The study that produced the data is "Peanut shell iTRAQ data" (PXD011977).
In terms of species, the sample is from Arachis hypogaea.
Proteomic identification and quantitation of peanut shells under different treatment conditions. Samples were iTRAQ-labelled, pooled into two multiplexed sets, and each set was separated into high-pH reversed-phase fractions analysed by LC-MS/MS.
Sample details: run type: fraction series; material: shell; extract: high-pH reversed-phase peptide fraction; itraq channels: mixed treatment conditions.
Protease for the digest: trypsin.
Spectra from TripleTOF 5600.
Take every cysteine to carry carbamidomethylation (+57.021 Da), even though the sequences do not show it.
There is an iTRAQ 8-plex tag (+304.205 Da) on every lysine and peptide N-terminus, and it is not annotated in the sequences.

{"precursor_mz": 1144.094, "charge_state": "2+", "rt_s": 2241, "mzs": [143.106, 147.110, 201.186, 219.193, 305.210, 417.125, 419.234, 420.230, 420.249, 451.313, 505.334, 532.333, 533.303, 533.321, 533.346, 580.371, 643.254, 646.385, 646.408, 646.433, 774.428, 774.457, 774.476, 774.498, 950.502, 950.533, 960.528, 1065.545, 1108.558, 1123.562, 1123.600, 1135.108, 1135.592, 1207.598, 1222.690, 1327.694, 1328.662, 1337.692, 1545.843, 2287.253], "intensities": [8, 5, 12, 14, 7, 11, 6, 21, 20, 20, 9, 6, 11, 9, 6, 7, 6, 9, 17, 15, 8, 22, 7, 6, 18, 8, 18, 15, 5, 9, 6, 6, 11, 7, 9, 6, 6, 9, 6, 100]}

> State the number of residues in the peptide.
Length: 13 residues.

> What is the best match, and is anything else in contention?
DLIQWYVDQQNEK - 0.99

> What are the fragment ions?
cleaved tag = 305.210, y1 = 451.313, a2 = 505.334, b2 = 533.321, y2 = 580.371, b3 = 646.408, b4 = 774.457, y5 = 950.533, b5 = 960.528, y6 = 1065.545, b6 = 1123.600, parent-H2O++ = 1135.108, parent-NH3++ = 1135.592, b7 = 1222.690, y8 = 1327.694, b8 = 1337.692

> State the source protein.
DNA replication licensing factor MCM6 (Ahy_A04g020726, A0A445DIN1), residues 793 to 805; number of other genes with the same peptide: 1.

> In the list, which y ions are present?
y1, y2, y5, y6 and y8.

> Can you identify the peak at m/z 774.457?
The ion at m/z 774.457 is b4, corresponding to the first 4 residues (DLIQ), charge 1+.

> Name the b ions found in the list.
b2, b3, b4, b5, b6, b7 and b8.